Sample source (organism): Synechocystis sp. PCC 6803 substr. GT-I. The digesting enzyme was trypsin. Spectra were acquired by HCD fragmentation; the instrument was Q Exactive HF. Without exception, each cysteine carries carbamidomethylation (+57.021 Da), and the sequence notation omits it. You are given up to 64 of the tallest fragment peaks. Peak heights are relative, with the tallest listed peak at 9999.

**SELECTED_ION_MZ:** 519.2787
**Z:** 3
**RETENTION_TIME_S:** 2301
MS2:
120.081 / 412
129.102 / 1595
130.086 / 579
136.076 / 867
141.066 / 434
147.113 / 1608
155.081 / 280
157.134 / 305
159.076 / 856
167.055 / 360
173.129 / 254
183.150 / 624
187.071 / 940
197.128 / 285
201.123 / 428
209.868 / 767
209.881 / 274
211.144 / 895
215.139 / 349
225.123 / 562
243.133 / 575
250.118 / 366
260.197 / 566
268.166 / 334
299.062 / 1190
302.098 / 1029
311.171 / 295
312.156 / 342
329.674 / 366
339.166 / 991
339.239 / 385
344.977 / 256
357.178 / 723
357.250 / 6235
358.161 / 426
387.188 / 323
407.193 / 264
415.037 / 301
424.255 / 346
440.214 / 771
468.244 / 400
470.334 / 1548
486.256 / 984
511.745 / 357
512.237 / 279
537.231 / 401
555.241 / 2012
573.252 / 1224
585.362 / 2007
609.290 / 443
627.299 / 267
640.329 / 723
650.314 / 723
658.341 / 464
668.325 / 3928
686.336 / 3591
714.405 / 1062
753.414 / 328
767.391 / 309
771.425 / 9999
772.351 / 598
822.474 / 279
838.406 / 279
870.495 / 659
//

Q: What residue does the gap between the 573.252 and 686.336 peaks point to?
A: Observed 113.084, residue mass 113.084, matched to leucine or isoleucine (L/I).

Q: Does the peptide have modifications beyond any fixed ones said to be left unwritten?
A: No.

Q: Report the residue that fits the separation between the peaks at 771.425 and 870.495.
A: The step is 99.070; valine (V) has residue mass 99.068 and matches it.

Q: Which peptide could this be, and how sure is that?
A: EAKEDLVGEDLPLK
How sure: almost certain, 99%

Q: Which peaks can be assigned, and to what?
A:
129.102 → y1-H2O+
130.086 → y1-NH3+
147.113 → y1+
159.076 → internal GE-CO
183.150 → internal LP-CO
187.071 → internal GE
211.144 → internal LP
260.197 → y2+
302.098 → internal GED
311.171 → b3-H2O+
312.156 → b3-NH3+
339.239 → y3-H2O+
357.250 → y3+
358.161 → internal EDL
440.214 → b4-H2O+
470.334 → y4+
486.256 → internal KEDL
555.241 → b5-H2O+
573.252 → b5+
585.362 → y5+
658.341 → a6+
668.325 → b6-H2O+
686.336 → b6+
714.405 → y6+
753.414 → y7-H2O+
767.391 → b7-H2O+
771.425 → y7+
870.495 → y8+

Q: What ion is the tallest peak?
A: m/z 771.425 is assigned as y7+, that is, the last 7 residues (GEDLPLK), charge 1+.

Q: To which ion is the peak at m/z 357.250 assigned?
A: That peak, m/z 357.250, is y3+: the last 3 residues (PLK), charge 1+.

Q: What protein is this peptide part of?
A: Small ribosomal subunit protein bS1A (rps1A, P73530), residues 153 to 166.

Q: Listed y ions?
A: y1, y2, y3, y4, y5, y6, y7 and y8.